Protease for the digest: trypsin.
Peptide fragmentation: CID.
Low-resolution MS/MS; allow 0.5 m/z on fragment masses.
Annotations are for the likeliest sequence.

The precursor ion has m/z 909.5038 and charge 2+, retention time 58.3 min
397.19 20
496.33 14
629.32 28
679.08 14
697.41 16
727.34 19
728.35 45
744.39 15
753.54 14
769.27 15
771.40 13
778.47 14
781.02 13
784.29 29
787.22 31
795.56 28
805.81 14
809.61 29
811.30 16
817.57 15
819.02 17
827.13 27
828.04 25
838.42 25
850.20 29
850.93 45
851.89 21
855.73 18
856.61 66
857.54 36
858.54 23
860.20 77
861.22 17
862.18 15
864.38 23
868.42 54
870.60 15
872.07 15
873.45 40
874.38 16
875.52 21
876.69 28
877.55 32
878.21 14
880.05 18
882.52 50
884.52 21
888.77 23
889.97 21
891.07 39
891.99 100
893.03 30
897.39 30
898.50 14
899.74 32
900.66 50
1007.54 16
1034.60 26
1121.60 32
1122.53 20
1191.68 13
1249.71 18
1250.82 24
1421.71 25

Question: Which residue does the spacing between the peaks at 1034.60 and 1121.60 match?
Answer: The match is serine (S): gap 87.00, residue mass 87.03.

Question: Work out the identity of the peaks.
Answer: y15^2+ at 860.20 | precursor-18^2+ at 900.66 | y10 at 1121.60 | y7 at 809.61 | b7 at 784.29 | y14^2+ at 795.56 | y9 at 1034.60 | b13 at 1421.71 | y10 iso1 at 1122.53 | y3 at 397.19 | y11 at 1249.71 | b6 at 697.41 | y4 at 496.33 | b11-18 at 1191.68

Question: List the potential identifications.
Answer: VEQVLQSQPSLIVSYK
Match confidence: confident

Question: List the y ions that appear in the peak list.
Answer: y3, y4, y7, y9, y10, y11, y14 and y15.

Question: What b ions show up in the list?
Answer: b6, b7 and b13.

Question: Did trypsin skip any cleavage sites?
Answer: The peptide contains none.

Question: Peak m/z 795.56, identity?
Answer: The signal at m/z 795.56 corresponds to y14^2+, namely the last 14 residues (QVLQSQPSLIVSYK), charge 2+.